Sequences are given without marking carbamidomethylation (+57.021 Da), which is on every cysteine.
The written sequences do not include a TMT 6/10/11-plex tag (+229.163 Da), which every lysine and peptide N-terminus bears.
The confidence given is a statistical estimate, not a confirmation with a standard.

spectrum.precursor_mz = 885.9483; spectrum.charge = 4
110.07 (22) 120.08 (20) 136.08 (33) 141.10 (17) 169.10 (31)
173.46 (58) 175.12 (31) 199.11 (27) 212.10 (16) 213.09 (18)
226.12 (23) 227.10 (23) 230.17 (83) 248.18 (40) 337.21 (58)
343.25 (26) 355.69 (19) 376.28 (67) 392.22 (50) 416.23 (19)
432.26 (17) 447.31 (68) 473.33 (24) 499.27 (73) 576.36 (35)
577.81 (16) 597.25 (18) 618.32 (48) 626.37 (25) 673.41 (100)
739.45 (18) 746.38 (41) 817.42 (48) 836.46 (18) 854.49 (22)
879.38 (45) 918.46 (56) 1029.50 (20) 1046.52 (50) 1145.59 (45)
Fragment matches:
- immonium F, 120.08
- y1, 175.12
- int(PGA), 226.12
- cleaved tag, 230.17
- b2, 416.23
- y4, 432.26
- b3-H3PO4, 499.27
- b3, 597.25
- y6, 618.32
- y7, 746.38
- y8, 817.42
- b12-H3PO4 2+, 836.46
- b6, 879.38
- y9, 918.46
- y10-NH3, 1029.50
- y10, 1046.52
- y11, 1145.59
Best candidate: ADT[+79.9663]PNAPTTSFKPGAAGSSVVQTAQGEVSAR (high, 90%)
Mods: phosphorylation on T3; Chemical formula: C142[13C]8H245N40[15N]2O54P; Calculated monoisotopic mass: 3539.7663 Da; Precursor error: -0.6 ppm; Intensity explained: 45%; Backbone bonds with an ion: 11 of 30; Protein's organism: Chaetomium thermophilum; Observed mass: 3539.764 Da; Residues the ladder does not order: A1-D2, P4-A6, P7-V20, G26-E27, V28-A30

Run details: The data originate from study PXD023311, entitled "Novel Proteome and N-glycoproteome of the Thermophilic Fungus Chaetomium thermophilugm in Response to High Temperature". The origin of the sample is Thermochaetoides thermophila. Recorded for this sample: strain: CGMCC 3.17990; material: mycelium; medium: CCM medium; time: 3 days growth; temperature: 30, 50 and 55 °C mixed in one TMT set; fraction: 1. The proteins had been digested by trypsin. The measurements used Q Exactive Plus as the mass spectrometer and HCD for fragmentation.